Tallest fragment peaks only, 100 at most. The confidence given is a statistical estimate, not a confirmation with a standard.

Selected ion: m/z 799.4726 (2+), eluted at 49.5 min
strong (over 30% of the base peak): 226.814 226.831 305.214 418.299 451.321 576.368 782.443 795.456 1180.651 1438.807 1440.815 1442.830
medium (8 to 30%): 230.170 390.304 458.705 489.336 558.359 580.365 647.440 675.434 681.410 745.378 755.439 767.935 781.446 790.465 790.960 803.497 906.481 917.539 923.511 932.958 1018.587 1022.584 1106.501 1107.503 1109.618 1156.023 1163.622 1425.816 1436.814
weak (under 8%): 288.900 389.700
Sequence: (tmtpro)-IASVQNTQ(deam)K(tmtpro) (0.99)
PTMs: a TMTpro tag on the N-terminus, deamidation on Q8 and a TMTpro tag on K9 | Calculated monoisotopic mass: 1596.9332 Da | Intensity explained: 47% | Cleavages seen: 8 of 8 | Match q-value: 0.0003 | Neutral mass: 1596.931 Da | Order not shown by the fragments: none
Annotated peaks:
305.214: intact tag
390.304: a1
418.299: b1
451.321: y1
489.336: b2
558.359: b3-H2O
576.368: b3
580.365: y2
647.440: a4
675.434: b4
681.410: y3
790.465: parent-H2O^2
790.960: parent-NH3^2
795.456: y4
803.497: b5
906.481: y5-NH3
917.539: b6
923.511: y5
1018.587: b7
1022.584: y6
1109.618: y7
1163.622: y8-NH3
1180.651: y8

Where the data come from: Enzyme: trypsin. Spectra were acquired on Orbitrap Fusion Lumos.